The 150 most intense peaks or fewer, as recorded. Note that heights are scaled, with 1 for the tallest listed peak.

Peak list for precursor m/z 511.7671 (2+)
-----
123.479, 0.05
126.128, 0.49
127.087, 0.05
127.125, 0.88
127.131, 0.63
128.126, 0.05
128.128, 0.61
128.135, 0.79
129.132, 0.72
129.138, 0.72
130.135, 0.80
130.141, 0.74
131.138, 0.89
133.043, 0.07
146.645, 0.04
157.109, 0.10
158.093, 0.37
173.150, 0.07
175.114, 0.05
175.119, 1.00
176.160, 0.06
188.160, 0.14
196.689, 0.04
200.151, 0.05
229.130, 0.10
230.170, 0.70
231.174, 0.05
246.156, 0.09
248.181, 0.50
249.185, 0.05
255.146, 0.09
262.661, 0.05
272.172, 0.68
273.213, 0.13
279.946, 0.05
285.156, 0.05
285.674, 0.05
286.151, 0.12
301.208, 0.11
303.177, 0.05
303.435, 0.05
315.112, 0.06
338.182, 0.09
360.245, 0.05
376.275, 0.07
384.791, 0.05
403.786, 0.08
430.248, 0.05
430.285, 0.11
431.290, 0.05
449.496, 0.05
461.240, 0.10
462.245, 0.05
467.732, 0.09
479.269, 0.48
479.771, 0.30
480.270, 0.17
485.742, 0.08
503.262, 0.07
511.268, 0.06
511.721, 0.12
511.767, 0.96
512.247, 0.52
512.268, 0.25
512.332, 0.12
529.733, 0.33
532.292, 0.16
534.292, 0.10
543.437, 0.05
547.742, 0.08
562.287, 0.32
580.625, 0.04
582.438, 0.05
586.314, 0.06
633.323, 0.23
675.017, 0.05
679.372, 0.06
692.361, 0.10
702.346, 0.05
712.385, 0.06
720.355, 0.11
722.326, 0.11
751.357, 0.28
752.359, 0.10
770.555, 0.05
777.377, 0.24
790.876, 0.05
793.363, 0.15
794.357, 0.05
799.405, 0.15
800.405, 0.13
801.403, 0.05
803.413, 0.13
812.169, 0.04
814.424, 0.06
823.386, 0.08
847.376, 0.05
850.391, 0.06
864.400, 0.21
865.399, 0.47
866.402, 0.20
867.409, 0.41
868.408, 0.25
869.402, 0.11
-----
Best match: (tmt)-AC(cam)TASGAR, 0.99
Mods: a TMT 6/10/11-plex tag on the N-terminus and carbamidomethylation on C2; Precursor error: +1.8 ppm; Cleavages seen: 7 of 7; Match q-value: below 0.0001; Protein: von Willebrand factor A domain-containing protein 1 (Vwa1, Q8R2Z5); Residues: 392-399; Organism: Mus musculus; Residues whose order the peaks leave open: none
Interpreted peaks:
tag reporter 126.128
tag reporter 127.125
tag reporter 127.131
tag reporter 128.126
tag reporter 128.128
tag reporter 128.135
tag reporter 129.132
tag reporter 129.138
tag reporter 130.135
tag reporter 130.141
tag reporter 131.138
immonium C(cam) 133.043
y1-H2O 157.109
y1-NH3 158.093
y1 175.119
y2-NH3 229.130
intact tag 230.170
intact tag+i 231.174
y2 246.156
a1 273.213
y3-NH3 286.151
b1 301.208
y3 303.177
b2 461.240
b2+i 462.245
precursor^2 511.767
precursor^2+i 512.268
a3 534.292
b3 562.287
b4 633.323
a5 692.361
b5-H2O 702.346
b5 720.355
y7 722.326
b6 777.377

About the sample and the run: Source species: Mus musculus. Sample conditions: material: spinal cord, Triton X-100 insoluble fraction; extract: 0.5% Triton X-100 insoluble fraction. The digest was prepared with trypsin. The mass spectrometer used for acquisition was Orbitrap Fusion Lumos.